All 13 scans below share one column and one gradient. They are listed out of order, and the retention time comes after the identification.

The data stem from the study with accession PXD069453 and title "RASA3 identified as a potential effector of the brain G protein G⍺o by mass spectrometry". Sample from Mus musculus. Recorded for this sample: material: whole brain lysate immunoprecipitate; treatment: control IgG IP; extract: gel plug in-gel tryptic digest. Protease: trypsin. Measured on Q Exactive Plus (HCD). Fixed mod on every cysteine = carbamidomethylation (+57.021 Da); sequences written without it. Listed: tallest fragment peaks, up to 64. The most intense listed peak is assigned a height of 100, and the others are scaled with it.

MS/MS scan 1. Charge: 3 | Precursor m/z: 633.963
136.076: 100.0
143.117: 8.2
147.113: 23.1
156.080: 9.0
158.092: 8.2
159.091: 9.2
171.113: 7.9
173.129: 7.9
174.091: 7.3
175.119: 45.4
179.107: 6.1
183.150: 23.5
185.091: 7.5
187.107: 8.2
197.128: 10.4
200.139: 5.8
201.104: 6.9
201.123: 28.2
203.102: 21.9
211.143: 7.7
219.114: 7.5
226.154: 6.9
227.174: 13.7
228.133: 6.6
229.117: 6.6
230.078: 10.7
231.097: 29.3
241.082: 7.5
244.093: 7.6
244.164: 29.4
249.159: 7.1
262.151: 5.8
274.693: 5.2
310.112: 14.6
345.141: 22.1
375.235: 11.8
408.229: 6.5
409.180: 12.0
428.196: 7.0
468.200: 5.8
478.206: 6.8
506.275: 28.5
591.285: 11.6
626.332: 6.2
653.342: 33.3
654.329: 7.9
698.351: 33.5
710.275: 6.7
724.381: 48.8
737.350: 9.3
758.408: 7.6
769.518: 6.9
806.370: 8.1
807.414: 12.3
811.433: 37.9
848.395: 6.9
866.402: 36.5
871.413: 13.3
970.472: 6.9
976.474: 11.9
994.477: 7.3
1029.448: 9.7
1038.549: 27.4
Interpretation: DGHVSLQEYM[+15.9949]AFMISR
P(correct): 0.99
Alternative assignments: none in contention
Assigned peaks: {"136.076": "imm Y", "158.092": "y1-NH3", "173.129": "internal-SL-CO", "175.119": "y1", "187.107": "internal-VS", "201.123": "internal-SL", "219.114": "internal-AF", "262.151": "y2", "310.112": "b3", "375.235": "y3", "409.180": "b4", "478.206": "b5-H2O", "506.275": "y4", "591.285": "b6-H2O", "653.342": "y5", "724.381": "y6", "737.350": "b7", "807.414": "y7-CH4SO", "848.395": "b8-H2O", "866.402": "b8", "871.413": "y7", "1029.448": "b9"}
Elution time: 122.0 minutes

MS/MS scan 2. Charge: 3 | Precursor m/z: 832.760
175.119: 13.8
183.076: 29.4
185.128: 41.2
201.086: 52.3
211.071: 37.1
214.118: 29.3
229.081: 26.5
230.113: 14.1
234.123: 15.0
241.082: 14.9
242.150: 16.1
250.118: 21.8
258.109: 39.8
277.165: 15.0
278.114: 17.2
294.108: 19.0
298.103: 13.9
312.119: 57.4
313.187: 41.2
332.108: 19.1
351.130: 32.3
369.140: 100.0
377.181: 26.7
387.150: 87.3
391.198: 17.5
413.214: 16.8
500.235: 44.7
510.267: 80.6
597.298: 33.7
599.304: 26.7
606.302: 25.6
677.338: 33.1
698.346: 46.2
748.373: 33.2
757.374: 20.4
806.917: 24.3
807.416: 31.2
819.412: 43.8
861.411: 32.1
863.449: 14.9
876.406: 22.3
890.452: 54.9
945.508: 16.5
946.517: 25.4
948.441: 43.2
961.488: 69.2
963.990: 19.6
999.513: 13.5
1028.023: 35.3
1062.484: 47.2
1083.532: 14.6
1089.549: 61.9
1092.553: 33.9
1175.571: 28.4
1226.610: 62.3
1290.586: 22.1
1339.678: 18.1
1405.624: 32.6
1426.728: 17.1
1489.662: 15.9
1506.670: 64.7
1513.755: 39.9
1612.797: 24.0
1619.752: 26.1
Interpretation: AIQEGANSIVSSLHQAAAAAACLSR
P(correct): 0.99
Alternative assignments: none in contention
Assigned peaks: {"175.119": "y1", "185.128": "b2", "214.118": "internal-AAA", "258.109": "internal-EGA", "313.187": "b3", "606.302": "y5", "677.338": "y6", "748.373": "y7", "757.374": "y15++", "806.917": "y16++", "807.416": "y16++ 13C", "819.412": "y8", "863.449": "y17++", "890.452": "y9", "961.488": "y10", "963.990": "y19++", "999.513": "y20++", "1028.023": "y21++", "1083.532": "y22-H2O++", "1089.549": "y11", "1092.553": "y22++", "1226.610": "y12", "1339.678": "y13", "1426.728": "y14", "1513.755": "y15", "1612.797": "y16"}
Elution time: 153.5 minutes

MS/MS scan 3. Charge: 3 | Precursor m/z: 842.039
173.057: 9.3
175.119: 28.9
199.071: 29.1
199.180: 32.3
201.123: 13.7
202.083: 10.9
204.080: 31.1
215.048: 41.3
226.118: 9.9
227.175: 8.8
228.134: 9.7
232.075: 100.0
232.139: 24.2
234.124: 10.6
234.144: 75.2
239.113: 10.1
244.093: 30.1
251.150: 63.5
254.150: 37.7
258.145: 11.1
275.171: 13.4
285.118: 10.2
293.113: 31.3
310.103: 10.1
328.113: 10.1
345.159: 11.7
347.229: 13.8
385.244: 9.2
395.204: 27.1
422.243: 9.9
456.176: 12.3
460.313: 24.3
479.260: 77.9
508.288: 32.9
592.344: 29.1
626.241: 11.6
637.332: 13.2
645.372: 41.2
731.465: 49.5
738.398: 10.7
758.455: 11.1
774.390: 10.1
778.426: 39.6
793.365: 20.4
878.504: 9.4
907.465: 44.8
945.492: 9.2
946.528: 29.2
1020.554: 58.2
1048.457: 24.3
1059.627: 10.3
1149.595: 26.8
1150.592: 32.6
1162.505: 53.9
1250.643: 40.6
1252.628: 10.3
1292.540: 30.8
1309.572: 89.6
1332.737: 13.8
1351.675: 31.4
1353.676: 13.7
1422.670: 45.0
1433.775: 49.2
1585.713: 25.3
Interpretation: ACLNSTYEYIFNNCHELYGR
P(correct): 0.99
Alternative assignments: none in contention
Assigned peaks: {"175.119": "y1", "204.080": "a2", "232.075": "b2", "232.139": "y2", "345.159": "b3", "395.204": "y3", "456.176": "internal-YEY", "508.288": "y4", "637.332": "y5", "774.390": "y6", "793.365": "y12++", "1048.457": "y8", "1162.505": "y9", "1292.540": "y10-NH3", "1309.572": "y10", "1422.670": "y11", "1585.713": "y12"}
Elution time: 130.2 minutes

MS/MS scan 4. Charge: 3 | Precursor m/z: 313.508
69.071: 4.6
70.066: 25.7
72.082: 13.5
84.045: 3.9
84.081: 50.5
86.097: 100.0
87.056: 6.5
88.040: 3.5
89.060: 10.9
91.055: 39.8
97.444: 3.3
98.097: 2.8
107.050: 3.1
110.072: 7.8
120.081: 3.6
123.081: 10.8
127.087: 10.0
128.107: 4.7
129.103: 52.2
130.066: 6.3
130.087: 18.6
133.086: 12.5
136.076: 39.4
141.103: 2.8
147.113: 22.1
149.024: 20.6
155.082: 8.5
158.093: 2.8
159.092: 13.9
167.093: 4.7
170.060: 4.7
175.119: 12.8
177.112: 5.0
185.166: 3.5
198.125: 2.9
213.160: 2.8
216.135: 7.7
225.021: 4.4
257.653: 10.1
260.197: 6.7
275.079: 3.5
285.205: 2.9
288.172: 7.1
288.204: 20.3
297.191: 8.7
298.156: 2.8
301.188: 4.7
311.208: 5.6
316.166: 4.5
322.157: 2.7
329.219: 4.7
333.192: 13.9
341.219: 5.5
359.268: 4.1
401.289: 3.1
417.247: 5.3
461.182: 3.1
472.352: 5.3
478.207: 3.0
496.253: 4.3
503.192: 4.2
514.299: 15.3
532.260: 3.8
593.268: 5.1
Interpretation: SKLNYWK
P(correct): 0.99
Alternative assignments: none in contention
Assigned peaks: {"84.081": "imm K-NH3", "86.097": "imm L/I", "87.056": "imm N", "129.103": "y1-H2O", "130.087": "y1-NH3", "136.076": "imm Y", "147.113": "y1", "159.092": "imm W", "198.125": "b2-H2O", "216.135": "b2", "311.208": "b3-H2O", "316.166": "y2-NH3", "329.219": "b3", "333.192": "y2", "496.253": "y3", "593.268": "y4-NH3"}
Elution time: 50.2 minutes

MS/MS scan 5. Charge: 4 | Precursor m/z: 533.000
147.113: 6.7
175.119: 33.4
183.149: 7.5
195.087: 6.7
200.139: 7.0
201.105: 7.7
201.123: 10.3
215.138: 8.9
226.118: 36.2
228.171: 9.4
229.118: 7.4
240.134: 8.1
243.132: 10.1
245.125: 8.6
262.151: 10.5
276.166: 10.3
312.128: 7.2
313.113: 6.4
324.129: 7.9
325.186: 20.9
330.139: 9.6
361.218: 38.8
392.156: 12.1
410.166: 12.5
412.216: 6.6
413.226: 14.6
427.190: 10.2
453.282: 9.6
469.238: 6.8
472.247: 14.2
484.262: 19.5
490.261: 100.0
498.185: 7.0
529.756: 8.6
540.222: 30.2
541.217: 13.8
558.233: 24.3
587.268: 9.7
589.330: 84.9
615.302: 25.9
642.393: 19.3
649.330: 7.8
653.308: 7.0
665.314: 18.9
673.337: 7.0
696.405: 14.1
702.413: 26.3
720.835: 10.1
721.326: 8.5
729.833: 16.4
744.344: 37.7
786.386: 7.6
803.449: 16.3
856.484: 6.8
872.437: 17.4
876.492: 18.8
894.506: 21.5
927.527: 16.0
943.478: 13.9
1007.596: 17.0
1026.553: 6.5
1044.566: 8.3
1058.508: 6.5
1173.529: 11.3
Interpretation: QGGSPMIEGVDDAKEMAHTR
P(correct): 0.99
Alternative assignments: none in contention
Assigned peaks: {"175.119": "y1", "276.166": "y2", "312.128": "b4-H2O", "313.113": "b4-NH3", "330.139": "b4", "410.166": "b5-NH3", "413.226": "y3", "427.190": "b5", "472.247": "y8++", "484.262": "y4", "529.756": "y9++", "540.222": "b6-H2O", "558.233": "b6", "587.268": "y10++", "615.302": "y5", "653.308": "b7-H2O", "665.314": "y12++", "720.835": "y13-H2O++", "721.326": "y13-NH3++", "729.833": "y13++", "744.344": "y6", "872.437": "y7", "943.478": "y8", "1058.508": "y9", "1173.529": "y10"}
Elution time: 87.7 minutes

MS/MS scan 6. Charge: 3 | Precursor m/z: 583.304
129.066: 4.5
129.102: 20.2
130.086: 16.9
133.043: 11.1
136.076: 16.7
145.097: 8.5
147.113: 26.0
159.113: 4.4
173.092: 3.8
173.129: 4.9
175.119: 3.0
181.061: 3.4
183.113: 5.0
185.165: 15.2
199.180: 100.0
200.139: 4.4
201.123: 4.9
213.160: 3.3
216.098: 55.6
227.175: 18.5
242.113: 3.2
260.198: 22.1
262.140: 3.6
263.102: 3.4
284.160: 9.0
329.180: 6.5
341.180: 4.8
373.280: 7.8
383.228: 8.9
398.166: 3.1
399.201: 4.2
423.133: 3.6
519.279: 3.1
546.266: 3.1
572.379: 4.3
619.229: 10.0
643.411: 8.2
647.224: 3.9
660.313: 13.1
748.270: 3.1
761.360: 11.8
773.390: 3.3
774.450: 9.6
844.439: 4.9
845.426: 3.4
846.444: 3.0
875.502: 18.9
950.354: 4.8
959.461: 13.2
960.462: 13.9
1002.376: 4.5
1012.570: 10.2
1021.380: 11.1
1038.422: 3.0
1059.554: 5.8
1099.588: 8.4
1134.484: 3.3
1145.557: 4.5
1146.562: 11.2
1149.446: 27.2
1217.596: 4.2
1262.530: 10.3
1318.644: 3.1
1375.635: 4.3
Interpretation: IIFDCSHTMAAQILK
P(correct): 0.90
Alternative assignments: none in contention
Assigned peaks: {"129.102": "y1-H2O", "130.086": "y1-NH3", "133.043": "imm C(cam)", "147.113": "y1", "199.180": "a2", "227.175": "b2", "260.198": "y2", "263.102": "internal-FD", "373.280": "y3", "423.133": "internal-FDC", "572.379": "y5", "643.411": "y6", "761.360": "y13++", "774.450": "y7", "875.502": "y8", "1012.570": "y9", "1099.588": "y10", "1375.635": "b12"}
Elution time: 118.8 minutes

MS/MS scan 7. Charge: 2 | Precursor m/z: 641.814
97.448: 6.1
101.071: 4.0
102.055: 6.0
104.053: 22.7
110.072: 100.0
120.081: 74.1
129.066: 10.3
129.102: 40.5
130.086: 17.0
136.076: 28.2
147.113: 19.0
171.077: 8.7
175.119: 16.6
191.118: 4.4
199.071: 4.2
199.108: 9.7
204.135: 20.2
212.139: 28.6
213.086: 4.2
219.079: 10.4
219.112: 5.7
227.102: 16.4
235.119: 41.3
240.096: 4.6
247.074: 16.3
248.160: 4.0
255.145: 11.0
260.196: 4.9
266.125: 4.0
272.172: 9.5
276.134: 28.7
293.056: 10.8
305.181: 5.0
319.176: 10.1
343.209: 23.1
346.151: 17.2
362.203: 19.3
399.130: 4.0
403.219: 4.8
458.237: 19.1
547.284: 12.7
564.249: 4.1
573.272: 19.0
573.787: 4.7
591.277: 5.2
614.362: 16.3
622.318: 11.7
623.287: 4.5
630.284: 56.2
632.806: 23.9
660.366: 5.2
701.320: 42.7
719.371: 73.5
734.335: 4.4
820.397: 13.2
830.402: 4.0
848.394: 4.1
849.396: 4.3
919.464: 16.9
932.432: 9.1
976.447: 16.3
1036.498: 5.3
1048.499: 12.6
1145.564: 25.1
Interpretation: HPEVCLGQGTGK
P(correct): 0.99
Alternative assignments: none in contention
Assigned peaks: {"101.071": "imm Q", "102.055": "imm E", "110.072": "imm H", "129.102": "y1-H2O", "130.086": "y1-NH3", "147.113": "y1", "204.135": "y2", "235.119": "b2", "305.181": "y3", "346.151": "b3-H2O", "362.203": "y4", "547.284": "y6", "632.806": "prec-H2O++", "660.366": "y7", "820.397": "y8", "919.464": "y9", "1145.564": "y11"}
Elution time: 39.4 minutes

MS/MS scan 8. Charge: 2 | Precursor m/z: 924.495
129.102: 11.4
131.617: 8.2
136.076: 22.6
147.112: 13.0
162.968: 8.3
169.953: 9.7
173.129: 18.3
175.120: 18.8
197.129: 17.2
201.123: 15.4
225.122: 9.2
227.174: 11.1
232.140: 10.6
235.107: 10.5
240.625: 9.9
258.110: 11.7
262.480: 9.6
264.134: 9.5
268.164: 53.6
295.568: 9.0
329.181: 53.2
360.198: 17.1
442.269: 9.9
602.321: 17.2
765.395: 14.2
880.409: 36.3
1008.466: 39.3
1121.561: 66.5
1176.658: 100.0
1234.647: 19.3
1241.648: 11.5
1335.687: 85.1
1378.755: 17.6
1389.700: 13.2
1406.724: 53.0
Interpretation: SLQIATLLQDYLEGAGR
P(correct): 0.99
Alternative assignments: none in contention
Assigned peaks: {"136.076": "imm Y", "173.129": "a2", "175.120": "y1", "201.123": "b2", "227.174": "internal-LL", "232.140": "y2", "258.110": "internal-EGA", "329.181": "b3", "360.198": "y4", "442.269": "b4", "602.321": "y6", "765.395": "y7", "880.409": "y8", "1008.466": "y9", "1121.561": "y10", "1234.647": "y11", "1335.687": "y12", "1389.700": "y13-NH3", "1406.724": "y13"}
Elution time: 166.3 minutes

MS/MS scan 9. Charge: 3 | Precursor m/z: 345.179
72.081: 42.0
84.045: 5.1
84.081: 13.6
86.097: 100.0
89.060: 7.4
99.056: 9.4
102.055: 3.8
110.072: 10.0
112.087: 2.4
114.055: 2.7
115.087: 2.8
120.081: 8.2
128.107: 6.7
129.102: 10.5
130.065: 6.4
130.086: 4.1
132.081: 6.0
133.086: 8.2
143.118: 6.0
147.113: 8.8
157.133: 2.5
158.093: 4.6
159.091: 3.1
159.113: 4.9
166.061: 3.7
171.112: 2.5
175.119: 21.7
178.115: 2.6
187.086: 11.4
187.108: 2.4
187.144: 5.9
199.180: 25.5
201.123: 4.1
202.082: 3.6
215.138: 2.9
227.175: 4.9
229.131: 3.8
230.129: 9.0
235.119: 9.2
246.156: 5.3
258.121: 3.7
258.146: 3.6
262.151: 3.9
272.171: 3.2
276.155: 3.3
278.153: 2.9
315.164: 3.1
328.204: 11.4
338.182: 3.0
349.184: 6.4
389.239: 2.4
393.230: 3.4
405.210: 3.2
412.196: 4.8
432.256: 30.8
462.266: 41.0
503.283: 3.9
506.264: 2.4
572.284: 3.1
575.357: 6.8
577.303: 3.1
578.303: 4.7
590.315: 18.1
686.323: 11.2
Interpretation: IPHNSFYR
P(correct): 0.99
Alternative assignments: none in contention
Assigned peaks: {"86.097": "imm L/I", "110.072": "imm H", "112.087": "imm R-NH3", "120.081": "imm F", "158.093": "y1-NH3", "175.119": "y1", "338.182": "y2", "412.196": "y6++", "572.284": "y4", "686.323": "y5"}
Elution time: 47.6 minutes

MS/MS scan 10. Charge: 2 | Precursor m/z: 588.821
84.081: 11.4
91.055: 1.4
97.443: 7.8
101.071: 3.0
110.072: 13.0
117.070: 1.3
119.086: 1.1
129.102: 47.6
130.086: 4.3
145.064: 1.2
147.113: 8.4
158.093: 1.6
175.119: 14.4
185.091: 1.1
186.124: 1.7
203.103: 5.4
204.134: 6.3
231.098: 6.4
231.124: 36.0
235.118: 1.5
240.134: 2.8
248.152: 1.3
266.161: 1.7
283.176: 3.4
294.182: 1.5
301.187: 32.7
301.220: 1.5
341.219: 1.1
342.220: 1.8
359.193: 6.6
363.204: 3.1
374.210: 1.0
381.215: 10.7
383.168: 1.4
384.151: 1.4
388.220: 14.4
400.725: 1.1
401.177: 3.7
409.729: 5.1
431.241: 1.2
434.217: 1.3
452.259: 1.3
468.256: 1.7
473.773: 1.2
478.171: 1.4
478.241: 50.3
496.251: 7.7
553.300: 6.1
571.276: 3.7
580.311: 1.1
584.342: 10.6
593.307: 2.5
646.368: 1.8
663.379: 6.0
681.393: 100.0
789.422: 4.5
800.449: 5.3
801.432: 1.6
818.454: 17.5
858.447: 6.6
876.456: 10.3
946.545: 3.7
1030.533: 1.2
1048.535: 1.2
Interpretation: TEKHPPVSPGK
P(correct): 0.99
Alternative assignments: none in contention
Assigned peaks: {"84.081": "imm K-NH3", "110.072": "imm H", "129.102": "y1-H2O", "130.086": "y1-NH3", "147.113": "y1", "185.091": "internal-SP", "186.124": "y2-H2O", "203.103": "a2", "204.134": "y2", "231.098": "b2", "235.118": "internal-HP", "266.161": "internal-KH", "283.176": "y3-H2O", "294.182": "internal-PPV", "301.187": "y3", "359.193": "b3", "381.215": "internal-PPVS", "388.220": "y4", "400.725": "y8-H2O++", "409.729": "y8++", "431.241": "internal-HPPV", "468.256": "a4", "473.773": "y9++", "478.241": "b4-H2O", "496.251": "b4", "580.311": "prec-NH3++", "584.342": "y6", "593.307": "b5", "663.379": "y7-H2O", "681.393": "y7", "789.422": "b7", "800.449": "y8-H2O", "801.432": "y8-NH3", "818.454": "y8", "858.447": "b8-H2O", "876.456": "b8", "946.545": "y9", "1030.533": "b10"}
Elution time: 20.8 minutes

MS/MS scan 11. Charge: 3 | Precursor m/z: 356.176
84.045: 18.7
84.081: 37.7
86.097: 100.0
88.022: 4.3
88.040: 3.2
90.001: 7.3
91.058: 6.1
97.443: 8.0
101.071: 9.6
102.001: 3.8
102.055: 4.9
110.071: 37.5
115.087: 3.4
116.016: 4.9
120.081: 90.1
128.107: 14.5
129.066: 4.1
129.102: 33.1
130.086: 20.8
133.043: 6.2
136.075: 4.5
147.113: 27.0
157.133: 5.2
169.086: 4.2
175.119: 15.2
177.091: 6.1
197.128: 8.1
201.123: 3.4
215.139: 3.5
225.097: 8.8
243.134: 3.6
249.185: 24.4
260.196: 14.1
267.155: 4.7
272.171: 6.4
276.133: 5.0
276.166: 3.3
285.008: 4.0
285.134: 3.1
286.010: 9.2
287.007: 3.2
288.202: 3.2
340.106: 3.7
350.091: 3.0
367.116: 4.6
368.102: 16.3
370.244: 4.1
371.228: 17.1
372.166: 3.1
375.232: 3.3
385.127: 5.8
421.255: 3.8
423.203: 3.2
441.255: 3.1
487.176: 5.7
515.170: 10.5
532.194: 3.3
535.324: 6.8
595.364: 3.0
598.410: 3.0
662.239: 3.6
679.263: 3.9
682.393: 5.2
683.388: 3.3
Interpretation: CSHFFQLK
P(correct): 0.99
Alternative assignments: none in contention
Assigned peaks: {"84.045": "imm Q-NH3", "84.081": "imm K-NH3", "86.097": "imm L/I", "101.071": "imm Q", "110.071": "imm H", "120.081": "imm F", "129.102": "y1-H2O", "130.086": "y1-NH3", "133.043": "a1", "147.113": "y1", "225.097": "internal-SH", "260.196": "y2", "276.133": "internal-FQ", "285.134": "internal-HF", "367.116": "b3-H2O", "370.244": "y3-H2O", "371.228": "y3-NH3", "372.166": "internal-SHF", "385.127": "b3", "423.203": "internal-FFQ", "532.194": "b4", "535.324": "y4", "679.263": "b5", "682.393": "y5"}
Elution time: 72.2 minutes

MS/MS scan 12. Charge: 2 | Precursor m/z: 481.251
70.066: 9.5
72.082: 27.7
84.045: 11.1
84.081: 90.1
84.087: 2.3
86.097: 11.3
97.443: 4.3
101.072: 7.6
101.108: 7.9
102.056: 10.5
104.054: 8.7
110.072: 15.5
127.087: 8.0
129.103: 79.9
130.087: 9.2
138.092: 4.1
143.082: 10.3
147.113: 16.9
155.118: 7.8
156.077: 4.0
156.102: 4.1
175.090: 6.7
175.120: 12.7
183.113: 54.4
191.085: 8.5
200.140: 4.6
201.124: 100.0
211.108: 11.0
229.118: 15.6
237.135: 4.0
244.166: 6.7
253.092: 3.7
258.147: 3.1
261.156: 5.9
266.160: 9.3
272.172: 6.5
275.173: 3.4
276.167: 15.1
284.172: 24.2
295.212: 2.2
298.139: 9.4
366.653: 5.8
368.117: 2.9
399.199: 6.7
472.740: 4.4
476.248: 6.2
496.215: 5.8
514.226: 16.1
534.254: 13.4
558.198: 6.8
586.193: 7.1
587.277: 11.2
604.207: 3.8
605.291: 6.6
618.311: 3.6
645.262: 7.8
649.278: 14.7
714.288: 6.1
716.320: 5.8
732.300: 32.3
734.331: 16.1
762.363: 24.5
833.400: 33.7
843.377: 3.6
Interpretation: KALDEETR
P(correct): 0.99
Alternative assignments: none in contention
Assigned peaks: {"84.045": "imm E-H2O", "84.081": "imm K-NH3", "86.097": "imm L/I", "101.108": "a1", "102.056": "imm E", "175.120": "y1", "183.113": "b2-NH3", "200.140": "b2", "276.167": "y2", "295.212": "b3-H2O", "472.740": "prec-NH3++", "534.254": "y4", "649.278": "y5", "762.363": "y6", "833.400": "y7"}
Elution time: 21.9 minutes

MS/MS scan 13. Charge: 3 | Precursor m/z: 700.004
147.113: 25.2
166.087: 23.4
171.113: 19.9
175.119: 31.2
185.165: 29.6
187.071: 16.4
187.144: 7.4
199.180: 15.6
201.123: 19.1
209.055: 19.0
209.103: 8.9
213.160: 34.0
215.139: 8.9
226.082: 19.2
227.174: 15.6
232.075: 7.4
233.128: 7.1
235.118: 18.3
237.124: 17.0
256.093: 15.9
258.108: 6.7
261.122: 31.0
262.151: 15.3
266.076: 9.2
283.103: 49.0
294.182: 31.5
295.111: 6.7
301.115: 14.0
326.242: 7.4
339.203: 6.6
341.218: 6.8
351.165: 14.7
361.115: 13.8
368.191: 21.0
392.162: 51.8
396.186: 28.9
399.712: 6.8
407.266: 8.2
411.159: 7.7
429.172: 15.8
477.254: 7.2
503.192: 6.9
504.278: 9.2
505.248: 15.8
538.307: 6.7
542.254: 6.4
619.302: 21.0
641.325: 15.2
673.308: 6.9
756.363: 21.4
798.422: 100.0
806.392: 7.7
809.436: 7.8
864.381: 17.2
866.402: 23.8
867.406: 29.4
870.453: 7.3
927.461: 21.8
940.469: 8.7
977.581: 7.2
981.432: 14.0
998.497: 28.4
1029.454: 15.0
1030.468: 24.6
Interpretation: VLQQGDIGECAEPYMIFK
P(correct): 0.99
Alternative assignments: none in contention
Assigned peaks: {"147.113": "y1", "185.165": "a2", "213.160": "b2", "294.182": "y2", "301.115": "internal-QGD", "341.218": "b3", "361.115": "internal-ECA", "392.162": "internal-PYM", "399.712": "y6++", "407.266": "y3", "429.172": "internal-QQGD", "505.248": "internal-PYMI", "538.307": "y4", "641.325": "b6", "798.422": "y6", "927.461": "y7", "940.469": "b9", "998.497": "y8"}
Elution time: 134.3 minutes